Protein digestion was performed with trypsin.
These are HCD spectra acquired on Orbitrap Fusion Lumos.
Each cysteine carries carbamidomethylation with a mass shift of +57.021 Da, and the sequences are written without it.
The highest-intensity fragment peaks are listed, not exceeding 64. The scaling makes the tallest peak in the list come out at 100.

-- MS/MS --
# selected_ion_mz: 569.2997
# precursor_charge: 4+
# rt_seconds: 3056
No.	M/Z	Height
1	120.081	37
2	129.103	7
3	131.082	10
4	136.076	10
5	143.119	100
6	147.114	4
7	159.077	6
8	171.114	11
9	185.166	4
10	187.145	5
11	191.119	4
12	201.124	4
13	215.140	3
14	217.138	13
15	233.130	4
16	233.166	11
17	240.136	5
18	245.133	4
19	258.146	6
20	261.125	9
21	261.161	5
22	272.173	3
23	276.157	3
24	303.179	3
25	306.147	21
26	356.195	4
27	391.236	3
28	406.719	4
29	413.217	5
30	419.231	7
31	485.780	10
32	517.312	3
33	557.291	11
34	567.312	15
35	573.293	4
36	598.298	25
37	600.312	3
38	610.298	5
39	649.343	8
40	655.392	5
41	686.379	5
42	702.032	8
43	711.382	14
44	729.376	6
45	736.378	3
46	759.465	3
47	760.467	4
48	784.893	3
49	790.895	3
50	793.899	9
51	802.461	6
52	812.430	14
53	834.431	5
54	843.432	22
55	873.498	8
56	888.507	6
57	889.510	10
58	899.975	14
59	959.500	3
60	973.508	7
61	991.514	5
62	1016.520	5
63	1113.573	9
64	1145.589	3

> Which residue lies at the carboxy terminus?
That is lysine (K).

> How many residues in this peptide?
It has 21 residues.

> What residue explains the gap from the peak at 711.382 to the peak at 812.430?
The separation is 101.048, consistent with threonine (T) at residue mass 101.048.

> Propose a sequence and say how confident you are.
1. GISAFIVEKDTPGFTIGQHEK (0.99)

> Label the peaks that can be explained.
120.08 imm. F, 129.10 y1-H2O, 131.08 internal SA-CO, 143.12 a2, 147.11 y1, 159.08 internal SA, 171.11 b2, 187.15 internal TI-CO, 201.12 internal IS, 215.14 internal TI, 233.17 internal FI-CO, 240.14 b3-H2O, 258.15 b3, 261.16 internal FI, 276.16 y2, 306.15 internal SAF, 356.20 y6++, 406.72 y7++, 413.22 y3, 419.23 internal ISAF, 557.29 y10++, 598.30 y5, 649.34 y17+++, 702.03 y19+++, 711.38 y6, 729.38 y13++, 784.89 y14-H2O++, 793.90 y14++, 812.43 y7, 834.43 y15-H2O++, 843.43 y15++, 899.98 y16++, 959.50 y8, 973.51 y17++, 991.51 b19-NH3++, 1016.52 y9, 1113.57 y10

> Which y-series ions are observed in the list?
y1, y2, y3, y5, y6, y7, y8, y9, y10, y13, y14, y15, y16, y17 and y19.

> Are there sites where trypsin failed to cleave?
The chain stayed uncut after K9, which makes 1.

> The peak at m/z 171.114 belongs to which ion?
The ion observed at m/z 171.114 is b2. It represents the first 2 residues (GI), charge 1+.

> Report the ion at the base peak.
At m/z 143.119: a2, corresponding to the first 2 residues (GI), charge 1+, minus CO.